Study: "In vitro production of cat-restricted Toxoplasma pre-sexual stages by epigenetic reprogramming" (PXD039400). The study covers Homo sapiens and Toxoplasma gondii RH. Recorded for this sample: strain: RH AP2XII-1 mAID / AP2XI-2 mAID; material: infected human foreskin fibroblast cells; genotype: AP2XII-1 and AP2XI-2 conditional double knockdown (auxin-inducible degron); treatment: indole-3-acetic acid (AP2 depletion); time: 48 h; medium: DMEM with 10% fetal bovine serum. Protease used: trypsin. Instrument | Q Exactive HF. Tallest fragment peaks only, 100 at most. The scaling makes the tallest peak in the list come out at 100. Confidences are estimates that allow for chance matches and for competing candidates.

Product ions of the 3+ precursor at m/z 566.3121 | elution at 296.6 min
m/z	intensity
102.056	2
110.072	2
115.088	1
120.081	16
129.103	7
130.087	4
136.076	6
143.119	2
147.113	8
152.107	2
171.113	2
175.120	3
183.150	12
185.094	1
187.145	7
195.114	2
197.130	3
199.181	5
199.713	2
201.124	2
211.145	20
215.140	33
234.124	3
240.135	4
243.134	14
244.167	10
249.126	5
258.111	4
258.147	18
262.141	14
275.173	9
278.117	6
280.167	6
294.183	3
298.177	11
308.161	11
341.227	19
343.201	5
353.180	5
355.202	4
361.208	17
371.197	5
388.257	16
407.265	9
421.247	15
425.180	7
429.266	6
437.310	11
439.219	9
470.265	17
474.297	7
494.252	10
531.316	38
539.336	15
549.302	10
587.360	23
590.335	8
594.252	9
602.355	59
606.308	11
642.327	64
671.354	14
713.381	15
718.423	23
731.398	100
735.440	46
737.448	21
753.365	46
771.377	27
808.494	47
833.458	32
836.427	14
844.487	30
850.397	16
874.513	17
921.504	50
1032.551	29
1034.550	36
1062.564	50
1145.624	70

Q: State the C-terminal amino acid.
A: Lysine [K].

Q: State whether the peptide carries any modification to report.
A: No reportable modification.

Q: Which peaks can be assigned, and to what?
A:
y1: 147.113
y2: 262.141
y3: 361.208
y4: 474.297
y5: 531.316
y6: 602.355
y7: 731.398
y8: 844.487
b2: 215.140
y1-H2O: 129.103
y1-NH3: 130.087
y3-H2O: 343.201
y7-H2O: 713.381
b2-H2O: 197.130
b3-H2O: 298.177
b7-NH3: 836.427
a2: 187.145
internal EAG: 258.111
internal LEAG: 371.197
immonium E: 102.056
immonium F: 120.081
immonium Y: 136.076

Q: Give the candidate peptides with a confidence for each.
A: LTTLYNFLEAGLVDK [99%]